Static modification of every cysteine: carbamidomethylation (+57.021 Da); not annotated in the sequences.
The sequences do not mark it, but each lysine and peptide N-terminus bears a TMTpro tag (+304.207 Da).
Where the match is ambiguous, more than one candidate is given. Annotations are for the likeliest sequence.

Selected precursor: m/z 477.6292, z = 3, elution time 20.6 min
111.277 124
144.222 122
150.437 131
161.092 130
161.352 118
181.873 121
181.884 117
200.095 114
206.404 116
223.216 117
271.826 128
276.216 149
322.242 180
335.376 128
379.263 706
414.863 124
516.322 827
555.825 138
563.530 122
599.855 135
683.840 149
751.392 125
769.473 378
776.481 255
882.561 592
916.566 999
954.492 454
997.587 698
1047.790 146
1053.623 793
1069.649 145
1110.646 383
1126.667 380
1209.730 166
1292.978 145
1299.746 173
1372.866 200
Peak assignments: y4+ at 776.481, y6+ at 1069.649, z5+ at 916.566, z6+ at 1053.623, c1+ at 379.263, c2+ at 516.322, c4+ at 769.473, c5+ at 882.561, c6+ at 997.587
Proposed peptides:
* GHRPLDK	0.98
Modified residues: only the fixed ones
Elemental formula: C51[13C]14H109N15[15N]4O16
Calculated mass: 1429.8651 Da
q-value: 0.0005
From protein: Fibrinogen beta chain (FGB, P02675)
Position in protein: 45-51
Taxon: Homo sapiens

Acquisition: Species: Homo sapiens. Peptides were produced with trypsin as the protease. Spectra were recorded on Orbitrap Ascend using EThcD fragmentation.